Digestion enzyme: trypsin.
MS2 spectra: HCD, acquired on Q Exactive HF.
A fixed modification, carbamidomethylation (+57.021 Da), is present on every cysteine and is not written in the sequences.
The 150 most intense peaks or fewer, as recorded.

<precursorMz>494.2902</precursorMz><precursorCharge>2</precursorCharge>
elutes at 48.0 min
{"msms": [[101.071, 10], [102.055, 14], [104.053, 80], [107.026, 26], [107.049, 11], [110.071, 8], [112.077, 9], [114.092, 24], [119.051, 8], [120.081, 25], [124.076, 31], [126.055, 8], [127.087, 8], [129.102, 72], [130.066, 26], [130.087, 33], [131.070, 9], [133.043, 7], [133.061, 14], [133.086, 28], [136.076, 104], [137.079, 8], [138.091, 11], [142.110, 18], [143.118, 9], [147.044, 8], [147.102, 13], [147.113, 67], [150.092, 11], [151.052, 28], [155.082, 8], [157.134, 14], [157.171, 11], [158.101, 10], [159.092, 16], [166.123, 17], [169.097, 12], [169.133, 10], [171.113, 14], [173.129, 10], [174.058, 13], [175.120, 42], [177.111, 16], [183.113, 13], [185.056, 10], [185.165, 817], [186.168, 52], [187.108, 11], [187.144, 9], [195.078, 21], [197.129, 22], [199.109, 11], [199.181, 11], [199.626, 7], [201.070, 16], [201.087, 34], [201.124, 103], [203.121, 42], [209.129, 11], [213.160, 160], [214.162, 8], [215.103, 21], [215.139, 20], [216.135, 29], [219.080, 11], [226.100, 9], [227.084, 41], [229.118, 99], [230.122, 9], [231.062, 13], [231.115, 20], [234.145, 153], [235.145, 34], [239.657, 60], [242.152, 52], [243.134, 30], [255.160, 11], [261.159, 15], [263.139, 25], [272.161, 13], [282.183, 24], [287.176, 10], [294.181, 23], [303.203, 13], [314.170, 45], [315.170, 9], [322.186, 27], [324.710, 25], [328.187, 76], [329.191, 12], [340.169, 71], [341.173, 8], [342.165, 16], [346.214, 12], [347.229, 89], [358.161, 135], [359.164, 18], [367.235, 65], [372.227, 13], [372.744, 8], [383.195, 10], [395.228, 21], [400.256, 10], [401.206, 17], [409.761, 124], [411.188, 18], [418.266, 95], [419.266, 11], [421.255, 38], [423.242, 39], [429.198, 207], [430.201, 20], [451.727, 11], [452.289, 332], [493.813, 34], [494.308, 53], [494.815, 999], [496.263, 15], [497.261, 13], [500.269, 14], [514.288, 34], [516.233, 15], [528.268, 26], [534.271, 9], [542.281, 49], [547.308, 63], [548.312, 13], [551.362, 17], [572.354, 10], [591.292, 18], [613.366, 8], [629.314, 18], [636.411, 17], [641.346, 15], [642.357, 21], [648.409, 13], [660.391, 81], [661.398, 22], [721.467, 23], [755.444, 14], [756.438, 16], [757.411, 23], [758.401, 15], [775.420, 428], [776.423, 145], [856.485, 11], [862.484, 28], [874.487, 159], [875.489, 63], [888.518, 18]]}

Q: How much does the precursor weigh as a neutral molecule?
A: Take the m/z, subtract 1.00728, multiply what remains by 2, and you get 986.566 Da.

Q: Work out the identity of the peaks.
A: y1 (147.113), y2 (234.145), y3 (347.229), y4 (418.266), y5 (547.308), y6 (660.391), y7 (775.420), y8 (874.487), b2 (213.160), b3 (328.187), b6 (641.346), y1-18 (129.102), y1-17 (130.087), y2-18 (216.135), y4-18 (400.256), y4-17^2 (201.124), y6-17^2 (322.186), y7-18 (757.411), y8-18 (856.485), a2 (185.165), int. VD-28 (187.108), int. EA (201.087), int. VD (215.103), int. LE-28 (215.139), int. DL (229.118), int. LE (243.134), int. ALS (272.161), int. LEA (314.170), int. DLE (358.161), int. EALS (401.206), int. DLEA (429.198), immonium E (102.055), a2+i (186.168), b2+i (214.162), int. DL+i (230.122), int. LEA+i (315.170), b3+i (329.191), int. DLE+i (359.164), y4+i (419.266), int. DLEA+i (430.201), y5+i (548.312), y6+i (661.398), y7+i (776.423), y8+i (875.489)

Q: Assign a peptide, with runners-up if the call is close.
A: IVDLEALSK
Confidence in the match: 0.99

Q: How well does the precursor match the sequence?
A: +1.0 ppm, based on a calculated m/z of 494.2897.